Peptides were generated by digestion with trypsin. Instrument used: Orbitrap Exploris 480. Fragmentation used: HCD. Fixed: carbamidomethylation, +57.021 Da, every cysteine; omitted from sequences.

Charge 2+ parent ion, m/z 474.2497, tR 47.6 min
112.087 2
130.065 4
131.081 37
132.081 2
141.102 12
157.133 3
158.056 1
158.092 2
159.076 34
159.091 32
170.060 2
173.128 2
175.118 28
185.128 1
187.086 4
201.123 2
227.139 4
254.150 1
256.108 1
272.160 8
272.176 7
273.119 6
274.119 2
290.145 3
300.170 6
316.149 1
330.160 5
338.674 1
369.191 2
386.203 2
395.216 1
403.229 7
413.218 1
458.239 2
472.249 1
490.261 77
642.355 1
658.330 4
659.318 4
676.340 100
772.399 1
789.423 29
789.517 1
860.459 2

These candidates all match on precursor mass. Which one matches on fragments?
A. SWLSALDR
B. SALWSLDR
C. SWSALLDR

Option: B; peptide: SALWSLDR.

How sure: almost certain, 99%
Peaks accounted for:
m/z 112.087: immonium R-NH3
m/z 131.081: a2
m/z 157.133: int AL-CO
m/z 158.092: y1-NH3
m/z 159.076: b2
m/z 159.091: immonium W
m/z 173.128: int SL-CO
m/z 175.118: y1
m/z 185.128: int AL
m/z 201.123: int SL
m/z 254.150: b3-H2O
m/z 256.108: int WS-H2O
m/z 272.160: b3
m/z 272.176: int LW-CO
m/z 273.119: y2-NH3
m/z 274.119: int WS
m/z 290.145: y2
m/z 300.170: int LW
m/z 316.149: int SLD
m/z 330.160: y5-NH3²⁺
m/z 338.674: y5²⁺
m/z 386.203: y3-NH3
m/z 395.216: y6²⁺
m/z 403.229: y3
m/z 458.239: b4
m/z 472.249: y4-H2O
m/z 490.261: y4
m/z 658.330: y5-H2O
m/z 659.318: y5-NH3
m/z 676.340: y5
m/z 772.399: y6-NH3
m/z 789.423: y6
m/z 860.459: y7